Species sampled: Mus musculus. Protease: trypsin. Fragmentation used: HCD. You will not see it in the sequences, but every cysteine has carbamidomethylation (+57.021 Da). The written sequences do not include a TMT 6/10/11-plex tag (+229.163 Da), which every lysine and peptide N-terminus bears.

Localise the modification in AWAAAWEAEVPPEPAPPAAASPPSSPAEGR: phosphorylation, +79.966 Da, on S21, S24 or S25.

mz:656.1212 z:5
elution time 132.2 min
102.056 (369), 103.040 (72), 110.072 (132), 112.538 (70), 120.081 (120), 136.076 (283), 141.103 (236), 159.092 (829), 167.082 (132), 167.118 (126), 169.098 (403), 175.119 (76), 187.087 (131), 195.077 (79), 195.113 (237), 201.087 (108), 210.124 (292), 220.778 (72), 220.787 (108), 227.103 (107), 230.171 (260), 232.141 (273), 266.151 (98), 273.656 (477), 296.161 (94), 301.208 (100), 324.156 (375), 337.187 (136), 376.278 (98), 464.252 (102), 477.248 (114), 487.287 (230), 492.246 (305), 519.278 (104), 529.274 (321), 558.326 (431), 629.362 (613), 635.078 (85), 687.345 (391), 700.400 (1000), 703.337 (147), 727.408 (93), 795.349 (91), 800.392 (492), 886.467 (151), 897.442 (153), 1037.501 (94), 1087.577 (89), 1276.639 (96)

Localization to S21 is in line with y7 at 703.337, y8 at 800.392 and y9 at 897.442; localization to S24 is not. Ion(s) y7 at 703.337, y8 at 800.392 and y9 at 897.442: match for S21, no match for S25. The modification is located at S21, i.e. AWAAAWEAEVPPEPAPPAAAS(+79.97)PPSSPAEGR.

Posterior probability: 99%
Annotation: {"y1": 175.119, "y2": 232.141, "y5": 529.274, "y7": 703.337, "y8": 800.392, "y9": 897.442, "b1": 301.208, "b2": 487.287, "b3": 558.326, "b4": 629.362, "b5": 700.400, "y11-H3PO4": 1037.501, "y14-H3PO4": 1276.639, "y15-H3PO4²⁺": 687.345, "internal PA-CO": 141.103, "internal PP-CO": 167.118, "internal PA": 169.098, "internal PP": 195.113, "internal EA": 201.087, "internal PE": 227.103, "internal PAP": 266.151, "internal PPE": 324.156, "internal APPA": 337.187, "internal PPEPA": 492.246, "immonium E": 102.056, "immonium W": 159.092, "cleaved tag": 230.171}